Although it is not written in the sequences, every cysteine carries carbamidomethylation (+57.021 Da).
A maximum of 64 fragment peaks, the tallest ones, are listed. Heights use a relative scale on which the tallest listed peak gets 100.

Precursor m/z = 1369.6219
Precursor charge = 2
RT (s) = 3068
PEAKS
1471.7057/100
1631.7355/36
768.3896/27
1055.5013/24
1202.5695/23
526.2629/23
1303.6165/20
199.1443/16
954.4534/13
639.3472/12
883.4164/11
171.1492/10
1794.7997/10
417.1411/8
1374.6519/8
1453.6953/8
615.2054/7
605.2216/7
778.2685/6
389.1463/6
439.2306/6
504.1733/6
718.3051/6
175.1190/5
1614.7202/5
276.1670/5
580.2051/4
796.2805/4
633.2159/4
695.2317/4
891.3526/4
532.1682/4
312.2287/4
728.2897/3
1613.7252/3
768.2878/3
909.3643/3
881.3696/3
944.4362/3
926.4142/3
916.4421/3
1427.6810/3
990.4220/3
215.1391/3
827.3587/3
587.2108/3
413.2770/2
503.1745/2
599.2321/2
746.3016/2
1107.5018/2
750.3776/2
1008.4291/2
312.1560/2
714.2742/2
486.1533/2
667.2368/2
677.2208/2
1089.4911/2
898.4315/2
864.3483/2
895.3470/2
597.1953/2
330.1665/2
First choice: VVLTDGN(-17.03)DFYCPATFTADEISYTR (confidence 70%); alternatively something else (confidence 30%)
Matched peaks: 1471.7057 y13+, 1631.7355 y14+, 768.3896 y6+, 1055.5013 y9+, 1202.5695 y10+, 526.2629 y4+, 1303.6165 y11+, 199.1443 b2+, 954.4534 y8+, 639.3472 y5+, 883.4164 y7+, 171.1492 a2+, 1794.7997 y15+, 417.1411 internal GN(-17.03)DF, 1374.6519 y12+, 1453.6953 y13-H2O+, 439.2306 y3+, 175.1190 y1+, 1614.7202 y14-NH3+, 276.1670 y2+, 312.2287 b3+, 1613.7252 y14-H2O+, 944.4362 b9+, 916.4421 a9+, 215.1391 internal LT, 413.2770 b4+, 1107.5018 b10+, 750.3776 y6-H2O+, 312.1560 internal LTD-H2O, 1089.4911 b10-H2O+, 330.1665 internal LTD

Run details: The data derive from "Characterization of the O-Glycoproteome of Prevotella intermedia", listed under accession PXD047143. Taxon: Prevotella intermedia ATCC 25611 = DSM 20706. Sample conditions: strain: ATCC 25611. Protein digestion was performed with trypsin. Measured on Orbitrap Fusion Lumos.